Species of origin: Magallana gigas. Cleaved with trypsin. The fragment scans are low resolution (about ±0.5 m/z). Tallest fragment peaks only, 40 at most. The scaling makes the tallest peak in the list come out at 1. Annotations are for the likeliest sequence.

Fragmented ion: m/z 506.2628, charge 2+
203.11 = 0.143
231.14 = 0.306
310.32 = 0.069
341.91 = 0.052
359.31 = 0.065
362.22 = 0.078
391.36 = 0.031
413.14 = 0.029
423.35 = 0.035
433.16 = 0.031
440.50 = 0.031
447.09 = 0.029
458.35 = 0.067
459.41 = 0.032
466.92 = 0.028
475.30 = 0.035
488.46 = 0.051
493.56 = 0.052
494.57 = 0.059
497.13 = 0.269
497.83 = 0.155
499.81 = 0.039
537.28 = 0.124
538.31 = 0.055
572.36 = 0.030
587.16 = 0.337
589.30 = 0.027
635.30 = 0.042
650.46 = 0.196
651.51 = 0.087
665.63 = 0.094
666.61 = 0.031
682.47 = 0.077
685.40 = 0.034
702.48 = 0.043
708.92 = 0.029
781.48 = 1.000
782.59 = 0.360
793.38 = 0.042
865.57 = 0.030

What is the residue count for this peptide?
Peptide length = 8 residues.

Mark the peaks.
  781.48 y6
  782.59 y6 iso1
  231.14 b2
  497.13 prec-H2O++
  650.46 y5
  203.11 a2
  537.28 y4
  651.51 y5 iso1
  362.22 b3
  310.32 y2
  538.31 y4 iso1
  702.48 b6
  475.30 b4
  423.35 y3
  685.40 b6-NH3
  391.36 y6++
  572.36 b5-NH3
  865.57 b7
  589.30 b5

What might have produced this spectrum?
TEMLNLYK - 99%

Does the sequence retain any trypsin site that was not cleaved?
No missed cleavages.